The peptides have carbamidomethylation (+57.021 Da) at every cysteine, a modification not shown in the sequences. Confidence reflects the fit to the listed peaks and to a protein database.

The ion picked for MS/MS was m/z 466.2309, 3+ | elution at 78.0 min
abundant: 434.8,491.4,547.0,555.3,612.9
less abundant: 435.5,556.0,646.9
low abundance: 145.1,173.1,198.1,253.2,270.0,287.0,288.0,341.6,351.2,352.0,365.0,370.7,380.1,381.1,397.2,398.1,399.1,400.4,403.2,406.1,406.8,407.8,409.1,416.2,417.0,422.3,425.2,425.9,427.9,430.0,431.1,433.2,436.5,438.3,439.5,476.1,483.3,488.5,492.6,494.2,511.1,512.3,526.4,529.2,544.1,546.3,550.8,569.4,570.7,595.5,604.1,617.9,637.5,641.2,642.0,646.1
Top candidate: DGDQLGELMKKY, 99%
Chemical formula: C60H97N15O21S
Precursor mass error: +0.3 ppm
Bond coverage: 5 of 11
Protein's organism: Schizosaccharomyces pombe
Order taken from the database: D1-G2, G6-M9, K10-Y12
Matched peaks: 173.1 is b2, 270.0 is b3-18, 288.0 is b3, 416.2 is b4, 434.8 is y7(2+), 438.3 is y3, 491.4 is y8(2+), 529.2 is b5, 546.3 is y9-18(2+), 555.3 is y9(2+), 612.9 is y10(2+)

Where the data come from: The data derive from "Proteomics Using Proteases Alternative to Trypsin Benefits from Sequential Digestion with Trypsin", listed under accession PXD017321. Sample origin: Schizosaccharomyces pombe OY26. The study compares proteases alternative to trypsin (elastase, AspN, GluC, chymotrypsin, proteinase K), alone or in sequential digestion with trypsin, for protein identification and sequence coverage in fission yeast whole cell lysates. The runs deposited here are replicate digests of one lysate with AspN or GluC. The sample: strain: oy26; material: whole cell lysate; extract: in-gel digest with AspN. Peptides were produced with Asp-N as the protease. Acquisition: CID on LTQ Orbitrap Elite. MS2 resolution: low (0.5 m/z tolerance).